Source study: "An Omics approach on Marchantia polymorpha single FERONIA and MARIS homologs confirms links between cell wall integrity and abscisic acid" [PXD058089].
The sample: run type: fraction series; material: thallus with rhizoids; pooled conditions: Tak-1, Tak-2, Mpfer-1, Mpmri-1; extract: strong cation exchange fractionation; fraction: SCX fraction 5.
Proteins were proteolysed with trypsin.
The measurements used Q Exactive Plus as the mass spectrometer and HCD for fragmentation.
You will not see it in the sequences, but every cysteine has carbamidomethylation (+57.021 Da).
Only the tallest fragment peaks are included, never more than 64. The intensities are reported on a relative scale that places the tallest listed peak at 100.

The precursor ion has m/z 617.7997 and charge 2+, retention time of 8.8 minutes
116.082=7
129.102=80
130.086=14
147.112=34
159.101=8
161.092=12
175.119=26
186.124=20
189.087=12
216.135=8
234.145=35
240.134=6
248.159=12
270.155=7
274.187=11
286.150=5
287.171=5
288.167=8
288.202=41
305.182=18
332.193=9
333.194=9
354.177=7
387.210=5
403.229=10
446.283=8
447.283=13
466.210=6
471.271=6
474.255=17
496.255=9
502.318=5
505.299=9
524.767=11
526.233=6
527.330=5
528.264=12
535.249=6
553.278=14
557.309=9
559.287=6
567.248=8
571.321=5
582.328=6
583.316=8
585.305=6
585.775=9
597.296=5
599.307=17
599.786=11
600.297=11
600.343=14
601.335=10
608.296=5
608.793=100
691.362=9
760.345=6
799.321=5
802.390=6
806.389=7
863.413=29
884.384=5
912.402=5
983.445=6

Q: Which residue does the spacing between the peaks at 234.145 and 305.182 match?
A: Between the peaks lies a gap of 71.037, matching alanine (A), for which the residue mass is 71.037.

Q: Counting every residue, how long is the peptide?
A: 13 residues long.

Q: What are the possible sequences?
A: EGGKGDGESLASK [99%]

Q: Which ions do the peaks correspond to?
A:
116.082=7 [unknown]
129.102=80 [y1-H2O]
130.086=14 [y1-NH3]
147.112=34 [y1]
159.101=8 [unknown]
161.092=12 [unknown]
175.119=26 [unknown]
186.124=20 [unknown]
189.087=12 [unknown]
216.135=8 [y2-H2O]
234.145=35 [y2]
240.134=6 [unknown]
248.159=12 [unknown]
270.155=7 [unknown]
274.187=11 [unknown]
286.150=5 [unknown]
287.171=5 [y3-H2O]
288.167=8 [unknown]
288.202=41 [unknown]
305.182=18 [y3]
332.193=9 [unknown]
333.194=9 [unknown]
354.177=7 [b4-H2O]
387.210=5 [unknown]
403.229=10 [unknown]
446.283=8 [unknown]
447.283=13 [unknown]
466.210=6 [unknown]
471.271=6 [unknown]
474.255=17 [unknown]
496.255=9 [y10 2+]
502.318=5 [unknown]
505.299=9 [y5]
524.767=11 [y11 2+]
526.233=6 [unknown]
527.330=5 [unknown]
528.264=12 [unknown]
535.249=6 [unknown]
553.278=14 [y12 2+]
557.309=9 [unknown]
559.287=6 [unknown]
567.248=8 [unknown]
571.321=5 [unknown]
582.328=6 [unknown]
583.316=8 [unknown]
585.305=6 [unknown]
585.775=9 [unknown]
597.296=5 [unknown]
599.307=17 [unknown]
599.786=11 [unknown]
600.297=11 [unknown]
600.343=14 [unknown]
601.335=10 [unknown]
608.296=5 [unknown]
608.793=100 [precursor-H2O 2+]
691.362=9 [y7]
760.345=6 [unknown]
799.321=5 [b9-H2O]
802.390=6 [unknown]
806.389=7 [y8]
863.413=29 [y9]
884.384=5 [unknown]
912.402=5 [b10-H2O]
983.445=6 [b11-H2O]

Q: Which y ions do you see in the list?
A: y1, y2, y3, y5, y7, y8, y9, y10, y11 and y12.

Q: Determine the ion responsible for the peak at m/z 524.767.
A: m/z 524.767 is labelled y11 2+, which refers to the last 11 residues (GKGDGESLASK), charge 2+.

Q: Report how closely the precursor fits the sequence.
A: The m/z should be 617.7991 in theory, so the error is +0.9 ppm.

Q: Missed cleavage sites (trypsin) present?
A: Yes, 1: after K4.